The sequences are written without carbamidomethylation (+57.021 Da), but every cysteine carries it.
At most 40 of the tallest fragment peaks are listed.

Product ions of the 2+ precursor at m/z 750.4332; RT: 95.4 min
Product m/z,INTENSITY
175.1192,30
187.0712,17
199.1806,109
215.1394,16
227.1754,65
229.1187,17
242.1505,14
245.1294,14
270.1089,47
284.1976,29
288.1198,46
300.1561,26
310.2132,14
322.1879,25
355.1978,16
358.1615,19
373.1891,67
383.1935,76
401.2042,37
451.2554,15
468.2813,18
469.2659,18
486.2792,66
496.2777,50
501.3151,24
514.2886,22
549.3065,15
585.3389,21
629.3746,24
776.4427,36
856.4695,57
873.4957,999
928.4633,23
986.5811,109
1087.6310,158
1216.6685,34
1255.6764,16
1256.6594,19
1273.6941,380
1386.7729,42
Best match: ILGETIPFQLVNR
Confidence: almost certain, 99%
Chemical formula: C69H114N18O19
Mass error: +0.7 ppm
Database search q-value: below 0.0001
Measured neutral mass: 1498.852 Da
Assignments: 873.4957 = y(7); 1273.6941 = y(11); 1087.6310 = y(9); 199.1806 = a(2); 986.5811 = y(8); 373.1891 = internal-PFQ; 227.1754 = b(2); 856.4695 = y(7)-NH3; 496.2777 = b(5)-H2O; 270.1089 = internal-GET-H2O; 288.1198 = internal-GET; 1386.7729 = y(12); 401.2042 = internal-LGET; 776.4427 = y(6); 1216.6685 = y(10); 175.1192 = y(1); 284.1976 = b(3); 300.1561 = internal-LGE; 629.3746 = y(5); 501.3151 = y(4); 514.2886 = b(5); 585.3389 = internal-PFQLV; 1256.6594 = y(11)-NH3; 187.0712 = internal-GE; 1255.6764 = y(11)-H2O; 215.1394 = internal-TI; 245.1294 = internal-PF; 242.1505 = internal-QL

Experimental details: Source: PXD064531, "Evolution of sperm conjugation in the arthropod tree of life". Recorded for this sample: organism: Cuerna striata; material: spermatostyles (pooled from several males); extract: SDS-PAGE gel slice, in-gel tryptic digest; fraction: gel slice 4. Proteins were proteolysed with trypsin. What were the spectra measured on? Orbitrap Fusion Lumos.